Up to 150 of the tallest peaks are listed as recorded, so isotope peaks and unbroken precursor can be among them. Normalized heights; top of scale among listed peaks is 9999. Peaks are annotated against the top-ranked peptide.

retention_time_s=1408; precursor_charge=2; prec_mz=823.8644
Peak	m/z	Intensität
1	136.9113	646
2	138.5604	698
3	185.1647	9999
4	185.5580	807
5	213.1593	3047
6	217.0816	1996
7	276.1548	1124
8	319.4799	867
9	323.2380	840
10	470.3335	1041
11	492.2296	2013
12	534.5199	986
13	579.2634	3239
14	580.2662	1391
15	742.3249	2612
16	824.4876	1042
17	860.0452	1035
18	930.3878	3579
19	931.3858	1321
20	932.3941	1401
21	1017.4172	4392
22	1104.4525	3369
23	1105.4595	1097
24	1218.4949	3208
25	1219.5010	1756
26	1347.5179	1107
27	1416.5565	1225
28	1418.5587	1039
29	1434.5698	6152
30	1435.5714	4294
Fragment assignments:
- 276.1548: y2
- 492.2296: y4
- 579.2634: y5
- 742.3249: y6
- 930.3878: y8
- 1017.4172: y9
- 1104.4525: y10
- 1218.4949: y11
- 1434.5698: y13
- 213.1593: b2
- 1416.5565: y13-H2O
- 185.1647: a2
- 217.0816: SE internal
- 580.2662: y5 13C
- 931.3858: y8 13C
- 932.3941: y8 13C2
- 1105.4595: y10 13C
- 1219.5010: y11 13C
- 1435.5714: y13 13C
Proposed peptide: VISENSSGMYSSEEK, 0.99
Modified residues: none; Chemical formula: C67H107N17O29S; Monoisotopic mass: 1645.7141 Da; Precursor error: +0.1 ppm; Protein match: VWFA domain-containing protein (Fjoh_2058, A5FI82); Precursor neutral mass: 1645.714 Da

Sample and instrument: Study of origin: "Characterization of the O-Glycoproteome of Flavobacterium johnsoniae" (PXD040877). The analysed material came from Flavobacterium johnsoniae UW101. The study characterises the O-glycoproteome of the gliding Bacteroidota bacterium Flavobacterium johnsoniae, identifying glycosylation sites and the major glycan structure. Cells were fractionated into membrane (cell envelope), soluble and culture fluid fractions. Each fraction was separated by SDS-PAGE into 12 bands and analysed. Conditions of this sample: strain: UW101; extract: SDS-PAGE gel bands, trypsin digest. enzyme=trypsin. The experiment used Orbitrap Fusion Lumos as its mass spectrometer.